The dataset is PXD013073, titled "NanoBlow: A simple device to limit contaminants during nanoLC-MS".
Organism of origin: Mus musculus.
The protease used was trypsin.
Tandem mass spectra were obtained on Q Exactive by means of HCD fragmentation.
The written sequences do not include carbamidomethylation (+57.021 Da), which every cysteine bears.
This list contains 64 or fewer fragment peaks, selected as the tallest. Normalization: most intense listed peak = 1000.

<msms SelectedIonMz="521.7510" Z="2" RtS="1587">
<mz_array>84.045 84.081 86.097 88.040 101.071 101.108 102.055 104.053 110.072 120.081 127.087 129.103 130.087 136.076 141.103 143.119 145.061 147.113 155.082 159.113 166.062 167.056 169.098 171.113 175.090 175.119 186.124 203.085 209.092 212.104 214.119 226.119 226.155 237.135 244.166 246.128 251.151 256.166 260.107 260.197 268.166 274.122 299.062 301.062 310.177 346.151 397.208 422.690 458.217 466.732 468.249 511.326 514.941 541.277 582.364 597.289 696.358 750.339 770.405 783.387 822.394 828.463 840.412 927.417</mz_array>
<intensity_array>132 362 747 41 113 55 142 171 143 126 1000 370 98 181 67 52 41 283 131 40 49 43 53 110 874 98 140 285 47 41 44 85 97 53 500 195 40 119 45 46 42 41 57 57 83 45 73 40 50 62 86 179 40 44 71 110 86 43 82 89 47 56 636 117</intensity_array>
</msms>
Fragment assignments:
- 147.113: y1 +K
- 310.177: y2 +Y
- 397.208: y3 +S
- 468.249: y4 +A
- 597.289: y5 +E
- 696.358: y6 +V
- 783.387: y7 +S
- 840.412: y8 +G
- 203.085: b2 +AM
- 260.107: b3 +G
- 129.103: y1-18
- 130.087: y1-17
- 822.394: y8-18
- 175.090: a2
- 84.045: immonium E-18
- 84.081: immonium K-17
- 101.108: immonium K
- 102.055: immonium E
- 104.053: immonium M
- 136.076: immonium Y
Assignment: AMGSVEASYK
Assignment confidence: near certain
Mods: none
Calculated mass: 1041.4801 Da
Mass error: +7.0 ppm
Cleavages seen: 8 of 9
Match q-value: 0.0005
Source protein: Isoform M1 of Pyruvate kinase PKM (Pkm, P52480-2)
Organism: Mus musculus